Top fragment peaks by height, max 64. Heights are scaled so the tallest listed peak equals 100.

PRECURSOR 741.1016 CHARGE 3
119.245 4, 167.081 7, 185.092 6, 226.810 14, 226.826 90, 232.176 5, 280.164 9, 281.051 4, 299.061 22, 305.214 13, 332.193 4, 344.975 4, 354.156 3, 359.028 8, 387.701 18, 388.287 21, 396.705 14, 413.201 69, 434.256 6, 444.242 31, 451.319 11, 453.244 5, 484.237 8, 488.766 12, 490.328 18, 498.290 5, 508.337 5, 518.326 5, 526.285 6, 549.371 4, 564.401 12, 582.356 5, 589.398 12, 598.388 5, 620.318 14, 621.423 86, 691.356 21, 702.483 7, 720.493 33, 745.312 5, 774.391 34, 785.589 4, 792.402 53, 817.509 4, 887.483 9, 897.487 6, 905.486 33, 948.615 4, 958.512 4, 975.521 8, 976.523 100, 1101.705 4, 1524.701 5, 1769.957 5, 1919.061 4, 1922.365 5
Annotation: 564.401 [y2 +K[TMTpro]I], 621.423 [y3 +G], 720.493 [y4 +V], 434.256 [b1 +[TMTpro]-E], 620.318 [b3 +GE], 691.356 [b4 +A], 792.402 [b5 +T], 905.486 [b6 +L], 976.523 [b7 +A], 702.483 [y4-H2O], 774.391 [b5-H2O], 887.483 [b6-H2O], 958.512 [b7-H2O], 167.081 [internal-PS-H2O], 185.092 [internal-PS], 413.201 [internal-PSLD], 490.328 [internal-GK[TMTpro]], 526.285 [internal-PSLDL], 589.398 [internal-VGK[TMTpro]], 305.214 [cleaved tag]
Assignment: [TMTpro]-EGEATLAPSLDLVGK[TMTpro]I, probability 99%
PTMs: a TMTpro tag on the N-terminus and a TMTpro tag on K15; Formula: C87[13C]14H171N19[15N]4O31; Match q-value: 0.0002; Precursor neutral mass: 2220.283 Da

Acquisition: Proteolysis: trypsin. The instrument was Orbitrap Fusion Lumos.